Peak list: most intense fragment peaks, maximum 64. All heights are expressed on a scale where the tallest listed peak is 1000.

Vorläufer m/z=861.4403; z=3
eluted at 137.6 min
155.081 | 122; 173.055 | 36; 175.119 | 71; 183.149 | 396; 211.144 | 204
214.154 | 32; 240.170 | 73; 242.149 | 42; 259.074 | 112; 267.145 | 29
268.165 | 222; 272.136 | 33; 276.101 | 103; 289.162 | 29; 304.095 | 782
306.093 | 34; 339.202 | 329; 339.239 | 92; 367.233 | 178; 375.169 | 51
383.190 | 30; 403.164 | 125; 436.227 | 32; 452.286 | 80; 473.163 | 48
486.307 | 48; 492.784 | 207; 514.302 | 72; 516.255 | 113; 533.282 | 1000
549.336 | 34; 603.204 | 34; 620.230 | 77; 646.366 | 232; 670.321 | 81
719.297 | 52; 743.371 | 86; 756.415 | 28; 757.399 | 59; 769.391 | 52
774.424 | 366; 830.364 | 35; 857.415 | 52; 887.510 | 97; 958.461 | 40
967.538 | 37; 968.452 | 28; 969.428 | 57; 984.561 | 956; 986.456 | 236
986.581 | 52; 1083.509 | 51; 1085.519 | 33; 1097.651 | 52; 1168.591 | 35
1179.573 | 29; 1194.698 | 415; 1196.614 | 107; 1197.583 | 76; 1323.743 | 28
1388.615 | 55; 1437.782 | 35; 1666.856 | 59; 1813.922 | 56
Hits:
* DGMVPGIVFGGDNEPLPIQIPFNR (near certain)
Mods: none
Elemental formula: C117H180N30O34S
Share of listed intensity explained: 82%
Bonds covered: 18 of 23
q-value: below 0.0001
Source protein: Large ribosomal subunit protein bL25 (rplY, Q5LV90)
Taxon: Ruegeria pomeroyi
Measured neutral mass: 2581.299 Da
Stretches of unproven order: D1-G2, P5-I7, G10-D12
Fragment annotation:
| m/z | ion |
|---|---|
| 155.081 | PG internal |
| 173.055 | b2+ |
| 175.119 | y1+ |
| 183.149 | PL-CO internal |
| 211.144 | PL internal |
| 214.154 | IQ-CO internal |
| 242.149 | IQ internal |
| 267.145 | y4++ |
| 268.165 | PGI internal |
| 272.136 | y2-NH3+ |
| 276.101 | a3+ |
| 289.162 | y2+ |
| 304.095 | b3+ |
| 339.202 | PIQ internal |
| 367.233 | VPGI internal |
| 375.169 | a4+ |
| 403.164 | b4+ |
| 436.227 | y3+ |
| 452.286 | LPIQ internal |
| 492.784 | y8++ |
| 514.302 | PGIVF internal |
| 516.255 | y4-NH3+ |
| 533.282 | y4+ |
| 549.336 | PLPIQ internal |
| 646.366 | y5+ |
| 670.321 | b7+ |
| 757.399 | y6-NH3+ |
| 769.391 | b8+ |
| 774.424 | y6+ |
| 887.510 | y7+ |
| 967.538 | y8-NH3+ |
| 984.561 | y8+ |
| 1097.651 | y9+ |
| 1194.698 | y10+ |
| 1323.743 | y11+ |
| 1388.615 | b14+ |
| 1437.782 | y12+ |
| 1666.856 | y15+ |
| 1813.922 | y16+ |

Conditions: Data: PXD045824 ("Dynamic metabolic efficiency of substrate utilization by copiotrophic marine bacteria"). Species in the dataset: Alteromonas macleodii and Ruegeria pomeroyi DSS-3. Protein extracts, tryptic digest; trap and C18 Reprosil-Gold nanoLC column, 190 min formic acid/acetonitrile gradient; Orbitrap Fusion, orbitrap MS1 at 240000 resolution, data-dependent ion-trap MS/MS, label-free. Experimental condition: strain: DSS-3; material: cells; medium: acetate. Proteolysis: trypsin. Data were collected on Orbitrap Fusion.